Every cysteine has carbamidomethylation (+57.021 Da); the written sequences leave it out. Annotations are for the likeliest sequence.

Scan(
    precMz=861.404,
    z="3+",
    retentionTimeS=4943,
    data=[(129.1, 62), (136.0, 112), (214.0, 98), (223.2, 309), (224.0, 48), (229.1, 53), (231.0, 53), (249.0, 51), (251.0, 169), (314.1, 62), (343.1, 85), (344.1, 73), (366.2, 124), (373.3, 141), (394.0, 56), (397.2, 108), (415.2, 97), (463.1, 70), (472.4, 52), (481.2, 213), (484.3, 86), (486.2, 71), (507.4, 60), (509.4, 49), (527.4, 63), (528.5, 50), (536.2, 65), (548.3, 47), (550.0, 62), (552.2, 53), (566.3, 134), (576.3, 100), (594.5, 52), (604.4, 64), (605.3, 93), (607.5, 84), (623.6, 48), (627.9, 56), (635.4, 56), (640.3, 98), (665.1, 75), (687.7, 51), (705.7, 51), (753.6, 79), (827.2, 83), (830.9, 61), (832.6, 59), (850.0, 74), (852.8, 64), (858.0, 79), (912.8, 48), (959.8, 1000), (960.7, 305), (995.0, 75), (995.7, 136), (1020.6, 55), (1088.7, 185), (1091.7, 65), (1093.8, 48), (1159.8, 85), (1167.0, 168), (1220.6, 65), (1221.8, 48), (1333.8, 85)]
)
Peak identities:
* 604.4 = y5
* 1020.6 = y9
* 1091.7 = y10
* 1220.6 = y11
* 1333.8 = y12
* 830.9 = y15++
* 959.8 = y17++
* 640.3 = y17+++
* 995.0 = y18++
* 1167.0 = y21++
* 251.0 = b2
* 366.2 = b3
* 481.2 = b4
* 594.5 = b5
* 463.1 = b4-H2O
* 576.3 = b5-H2O
* 223.2 = a2
* 566.3 = a5
* 136.0 = Y immonium
* 1221.8 = y11 iso1
Peptide: SYDDLAPCDLVIEAATEDEATKR (prob. 99%)
Modified residues: only the fixed ones
Theoretical neutral mass: 2581.1854 Da
Share of listed intensity explained: 47%
Cleavages seen: 11 of 22
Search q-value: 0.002
Order not shown by the fragments: S1-Y2, P7-C8, D9-V11, A15-D18, E19-R23

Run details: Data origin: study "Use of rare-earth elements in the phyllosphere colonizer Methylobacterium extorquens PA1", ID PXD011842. The biological material was derived from Methylorubrum extorquens PA1. Sample conditions: strain: PA1; material: bacterial cells. Enzyme used for proteolysis: trypsin. Instrument and fragmentation method: Orbitrap Fusion, HCD. Fragment tolerance: 0.5 m/z.